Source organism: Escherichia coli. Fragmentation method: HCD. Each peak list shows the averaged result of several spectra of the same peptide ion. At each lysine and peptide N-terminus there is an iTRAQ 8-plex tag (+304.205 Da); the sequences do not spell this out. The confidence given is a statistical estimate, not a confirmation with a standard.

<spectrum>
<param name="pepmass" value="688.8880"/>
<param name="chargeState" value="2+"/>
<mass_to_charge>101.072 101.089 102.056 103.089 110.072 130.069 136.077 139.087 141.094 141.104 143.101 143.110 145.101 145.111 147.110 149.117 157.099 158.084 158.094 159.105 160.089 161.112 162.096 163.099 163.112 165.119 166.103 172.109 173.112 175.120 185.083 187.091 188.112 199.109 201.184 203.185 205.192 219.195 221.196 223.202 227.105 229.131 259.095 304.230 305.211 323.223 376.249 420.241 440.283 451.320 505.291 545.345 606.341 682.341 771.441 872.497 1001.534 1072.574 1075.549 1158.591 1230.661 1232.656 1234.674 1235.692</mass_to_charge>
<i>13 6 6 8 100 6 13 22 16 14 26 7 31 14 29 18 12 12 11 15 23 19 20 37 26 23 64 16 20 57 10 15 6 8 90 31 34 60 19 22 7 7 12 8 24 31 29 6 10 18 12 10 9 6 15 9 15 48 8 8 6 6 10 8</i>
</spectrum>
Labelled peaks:
* 175.12 = y1
* 545.35 = y5
* 771.44 = y7
* 872.50 = y8
* 1001.53 = y9
* 376.25 = b1
* 505.29 = b2
* 606.34 = b3
* 158.09 = y1-NH3
* 229.13 = y2-NH3
* 102.06 = imm E
* 305.21 = cleaved tag
Peptide: AETPESVIAR
Certainty: 90%
Runners-up: n/a
Modifications: only the fixed ones
Chemical formula: C52[13C]7H101N16[15N]O20
Calculated mass: 1375.7614 Da
Matched intensity: 16%
Protein's organism: Escherichia coli